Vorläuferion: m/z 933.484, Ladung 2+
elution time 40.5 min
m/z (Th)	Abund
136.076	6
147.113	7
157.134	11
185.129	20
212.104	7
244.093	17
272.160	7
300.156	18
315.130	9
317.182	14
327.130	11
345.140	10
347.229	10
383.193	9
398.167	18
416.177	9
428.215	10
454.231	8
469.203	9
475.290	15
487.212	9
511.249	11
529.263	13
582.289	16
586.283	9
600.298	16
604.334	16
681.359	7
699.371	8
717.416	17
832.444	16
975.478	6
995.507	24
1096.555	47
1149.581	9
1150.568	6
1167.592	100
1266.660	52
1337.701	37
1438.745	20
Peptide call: LADQTAVATYDIEQTVK [99%]
Monoisotopic mass: 1864.9418 Da
Bonds covered: 14 of 16
Measured neutral mass: 1864.953 Da
Order not shown by the fragments: L1-A2, T15-V16
Interpreted peaks:
136.08 immonium Y
147.11 y1
157.13 a2
185.13 b2
244.09 DQ internal
272.16 a3
300.16 b3
315.13 ADQ internal
327.13 DQT-H2O internal
345.14 DQT internal
347.23 y3
416.18 ADQT internal
428.22 b4
475.29 y4
511.25 b5-H2O
529.26 b5
582.29 b6-H2O
600.30 b6
604.33 y5
681.36 b7-H2O
699.37 b7
717.42 y6
832.44 y7
995.51 y8
1096.56 y9
1149.58 y10-H2O
1150.57 y10-NH3
1167.59 y10
1266.66 y11
1337.70 y12
1438.75 y13

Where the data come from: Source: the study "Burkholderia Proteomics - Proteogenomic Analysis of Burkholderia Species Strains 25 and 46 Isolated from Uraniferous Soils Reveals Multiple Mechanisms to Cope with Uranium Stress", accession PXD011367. Sample: Burkholderia sp. H5.7(2011). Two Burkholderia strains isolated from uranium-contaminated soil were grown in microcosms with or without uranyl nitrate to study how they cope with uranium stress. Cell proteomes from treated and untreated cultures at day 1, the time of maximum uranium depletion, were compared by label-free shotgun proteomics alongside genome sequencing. Sample details: strain: SRS-46; genome: SAMN08567954; material: cells; treatment: untreated (no uranium); dose: 0 µM uranium; time: 1 day; medium: 4 M medium with 0.04% yeast extract. Digestion protease: trypsin. The instrument used was Q Exactive.